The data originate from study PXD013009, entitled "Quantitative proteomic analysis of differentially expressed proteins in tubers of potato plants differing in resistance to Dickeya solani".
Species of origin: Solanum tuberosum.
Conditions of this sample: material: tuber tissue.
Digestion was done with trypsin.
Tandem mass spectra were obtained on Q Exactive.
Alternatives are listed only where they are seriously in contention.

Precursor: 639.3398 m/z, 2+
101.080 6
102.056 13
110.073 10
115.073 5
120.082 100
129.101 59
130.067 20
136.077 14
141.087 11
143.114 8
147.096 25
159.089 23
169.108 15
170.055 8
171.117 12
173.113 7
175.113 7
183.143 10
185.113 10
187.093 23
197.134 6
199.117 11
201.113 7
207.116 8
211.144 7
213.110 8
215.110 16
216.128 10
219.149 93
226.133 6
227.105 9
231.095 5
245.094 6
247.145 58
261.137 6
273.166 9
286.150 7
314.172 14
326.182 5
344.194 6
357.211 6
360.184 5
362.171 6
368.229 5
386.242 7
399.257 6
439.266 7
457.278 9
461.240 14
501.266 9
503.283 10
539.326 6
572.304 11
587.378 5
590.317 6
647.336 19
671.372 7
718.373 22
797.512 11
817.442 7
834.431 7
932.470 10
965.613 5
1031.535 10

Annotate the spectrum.
y(4) at 503.283 | y(5) at 590.317 | y(6) at 647.336 | y(7) at 718.373 | y(8) at 817.442 | y(9) at 932.470 | y(10) at 1031.535 | b(2) at 247.145 | b(4) at 461.240 | y(5)-H2O at 572.304 | a(2) at 219.149 | internal-VVD at 314.172 | internal-AGSK at 344.194 | internal-KLD at 357.211 | internal-GSKL at 386.242 | immonium F at 120.082

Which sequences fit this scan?
FVVDVAGSKLDQ 0.99

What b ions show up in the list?
b2 and b4.

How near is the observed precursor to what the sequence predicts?
The error is -1.0 ppm relative to the theoretical m/z of 639.3404.

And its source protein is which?
Enoyl reductase (ER) domain-containing protein (KY290_003118, A0ABQ7WS15), residues 346 to 357; the same sequence is also encoded elsewhere (other genes: 1).